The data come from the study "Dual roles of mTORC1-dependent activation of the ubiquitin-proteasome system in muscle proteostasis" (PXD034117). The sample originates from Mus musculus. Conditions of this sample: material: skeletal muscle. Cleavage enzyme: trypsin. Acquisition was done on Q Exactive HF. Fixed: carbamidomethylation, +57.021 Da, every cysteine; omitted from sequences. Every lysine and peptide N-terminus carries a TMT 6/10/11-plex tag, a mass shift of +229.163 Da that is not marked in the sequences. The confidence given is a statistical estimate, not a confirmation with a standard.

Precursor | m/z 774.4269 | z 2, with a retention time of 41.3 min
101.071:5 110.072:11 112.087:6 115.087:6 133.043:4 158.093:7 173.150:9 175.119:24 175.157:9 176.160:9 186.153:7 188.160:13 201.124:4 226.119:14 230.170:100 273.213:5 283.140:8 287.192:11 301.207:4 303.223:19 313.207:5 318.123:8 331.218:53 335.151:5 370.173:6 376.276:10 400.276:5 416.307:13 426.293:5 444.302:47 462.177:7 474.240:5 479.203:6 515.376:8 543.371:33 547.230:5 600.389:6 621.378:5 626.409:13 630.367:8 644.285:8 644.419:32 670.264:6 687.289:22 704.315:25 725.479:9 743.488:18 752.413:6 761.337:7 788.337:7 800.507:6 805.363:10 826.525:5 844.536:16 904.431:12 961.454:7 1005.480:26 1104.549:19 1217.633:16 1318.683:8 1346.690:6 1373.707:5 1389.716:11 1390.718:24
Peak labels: 101.07 -> imm Q | 112.09 -> imm R-NH3 | 133.04 -> imm C(cam) | 158.09 -> y1-NH3 | 175.12 -> y1 | 201.12 -> int. VT | 226.12 -> int. PQ | 230.17 -> tag ion | 283.14 -> int. PQG | 303.22 -> a1 | 318.12 -> y2-NH3 | 331.22 -> b1 | 335.15 -> y2 | 370.17 -> int. PQGS | 416.31 -> a2 | 426.29 -> b2-H2O | 444.30 -> b2 | 462.18 -> y4-NH3 | 479.20 -> y4 | 515.38 -> a3 | 543.37 -> b3 | 626.41 -> b4-H2O | 644.42 -> b4 | 687.29 -> y6-NH3 | 704.32 -> y6 | 725.48 -> b5-H2O | 743.49 -> b5 | 788.34 -> y7-NH3 | 805.36 -> y7 | 826.53 -> b6-H2O | 844.54 -> b6 | 904.43 -> y8 | 1005.48 -> y9 | 1104.55 -> y10 | 1217.63 -> y11
Leading candidate: TLVTVTPQGSCR, probability 99%
Mods: only the fixed ones; Molecular formula: C62[13C]4H115N18[15N]O21S; Monoisotopic mass: 1546.8340 Da; Precursor mass error: +3.4 ppm; Share of listed intensity explained: 73%; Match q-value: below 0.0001; Source protein: Cartilage intermediate layer protein 2 (Cilp2, D3Z7H8); Protein positions: 1014-1025; Neutral mass: 1546.839 Da; Residues the ladder does not order: P7-Q8, G9-S10